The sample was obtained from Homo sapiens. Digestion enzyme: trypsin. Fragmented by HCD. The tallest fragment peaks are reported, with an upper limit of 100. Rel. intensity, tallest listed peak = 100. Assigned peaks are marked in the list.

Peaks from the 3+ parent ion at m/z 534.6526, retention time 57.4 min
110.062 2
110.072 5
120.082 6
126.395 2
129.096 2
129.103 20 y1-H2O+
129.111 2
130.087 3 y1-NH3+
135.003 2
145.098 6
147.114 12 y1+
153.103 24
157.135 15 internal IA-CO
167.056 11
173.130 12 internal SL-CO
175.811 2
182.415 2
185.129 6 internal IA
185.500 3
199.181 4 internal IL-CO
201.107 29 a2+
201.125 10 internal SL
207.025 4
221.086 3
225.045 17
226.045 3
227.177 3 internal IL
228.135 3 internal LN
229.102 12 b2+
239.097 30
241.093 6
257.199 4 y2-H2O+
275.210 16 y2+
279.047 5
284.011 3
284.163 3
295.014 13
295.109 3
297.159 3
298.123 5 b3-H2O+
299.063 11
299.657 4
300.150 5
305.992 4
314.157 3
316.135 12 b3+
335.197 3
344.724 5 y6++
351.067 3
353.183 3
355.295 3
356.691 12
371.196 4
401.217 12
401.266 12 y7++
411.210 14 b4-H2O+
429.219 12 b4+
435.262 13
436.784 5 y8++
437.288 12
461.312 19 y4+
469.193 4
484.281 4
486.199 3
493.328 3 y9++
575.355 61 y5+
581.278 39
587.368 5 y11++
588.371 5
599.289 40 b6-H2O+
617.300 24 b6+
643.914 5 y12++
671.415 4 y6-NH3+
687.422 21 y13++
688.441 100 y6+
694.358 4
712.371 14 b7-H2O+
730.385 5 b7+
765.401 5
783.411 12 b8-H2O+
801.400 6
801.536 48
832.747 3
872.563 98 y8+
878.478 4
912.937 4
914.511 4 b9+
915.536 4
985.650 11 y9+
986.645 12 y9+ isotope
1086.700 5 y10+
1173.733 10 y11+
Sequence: PMSLSTIAILNSVKK - high
Molecular formula: C71H128N18O21S; Monoisotopic mass: 1600.9222 Da; Error: +8.6 ppm; Matched intensity: 63%; Bond coverage: 12 of 14; Taxon: Homo sapiens; Neutral mass: 1600.936 Da